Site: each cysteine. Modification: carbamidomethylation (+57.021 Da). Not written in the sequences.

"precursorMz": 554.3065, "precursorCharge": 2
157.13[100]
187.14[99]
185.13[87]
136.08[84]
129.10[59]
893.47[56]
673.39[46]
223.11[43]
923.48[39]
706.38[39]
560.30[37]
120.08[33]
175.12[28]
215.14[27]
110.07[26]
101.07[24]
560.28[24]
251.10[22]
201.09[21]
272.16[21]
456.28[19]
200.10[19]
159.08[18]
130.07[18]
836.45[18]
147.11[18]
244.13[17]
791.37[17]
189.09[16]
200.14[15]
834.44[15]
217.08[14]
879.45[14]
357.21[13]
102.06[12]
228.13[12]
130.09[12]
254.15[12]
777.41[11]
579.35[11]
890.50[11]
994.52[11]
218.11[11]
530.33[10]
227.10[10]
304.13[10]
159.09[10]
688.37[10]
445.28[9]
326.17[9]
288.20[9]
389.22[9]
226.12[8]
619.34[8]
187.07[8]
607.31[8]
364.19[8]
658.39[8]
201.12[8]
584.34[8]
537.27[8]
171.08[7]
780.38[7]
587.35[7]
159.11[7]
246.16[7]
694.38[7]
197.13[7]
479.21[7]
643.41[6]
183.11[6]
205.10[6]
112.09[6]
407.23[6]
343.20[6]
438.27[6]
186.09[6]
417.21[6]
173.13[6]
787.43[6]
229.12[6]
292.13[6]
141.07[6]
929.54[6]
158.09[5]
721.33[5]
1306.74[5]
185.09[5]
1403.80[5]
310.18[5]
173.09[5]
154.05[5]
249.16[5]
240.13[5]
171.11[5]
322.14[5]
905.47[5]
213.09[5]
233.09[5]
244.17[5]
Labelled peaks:
m/z 218.11: y2 +QA
m/z 445.28: y4 +KV
m/z 560.30: y5 +D
m/z 673.39: y6 +L
m/z 836.45: y7 +Y
m/z 923.48: y8 +S
m/z 994.52: y9 +A
m/z 185.13: b2 +LA
m/z 272.16: b3 +S
m/z 890.50: b8
m/z 200.10: y2-H2O
m/z 201.09: y2-NH3
m/z 905.47: y8-H2O
m/z 254.15: b3-H2O
m/z 417.21: b4-H2O
m/z 157.13: a2
m/z 244.17: a3
m/z 304.13: internal ASY-H2O
m/z 322.14: internal ASY
m/z 343.20: internal DKV
m/z 357.21: internal LDK
m/z 364.19: internal SYL
m/z 456.28: internal LDKV
m/z 479.21: internal SYLD
m/z 101.07: immonium Q
m/z 136.08: immonium Y
Call: LASYLDKVQA
Match probability: 99%
Mods: none
Elemental formula: C50H82N12O16
Precursor error: +1.1 ppm
Intensity explained: 39%
Backbone bonds with an ion: 7 of 9
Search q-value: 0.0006
From protein: Keratin, type I cytoskeletal 9 (KRT9, P35527)
Protein positions: 164-173
Measured neutral mass: 1106.598 Da
Peptide ends: one end was not made by the enzyme
Order not shown by the fragments: K7-V8, Q9-A10

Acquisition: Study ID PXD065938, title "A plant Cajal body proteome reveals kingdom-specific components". The biological source of the sample is Nicotiana benthamiana. Sample conditions: material: leaf; extract: streptavidin-enriched biotinylated proteins; treatment: biotin labelling; method: Q Exactive HF, top7; pooled peak list. Proteins were cut into peptides with trypsin. These are deconvoluted peaks, so an ion of higher charge, the precursor included, can appear at its 1+ m/z.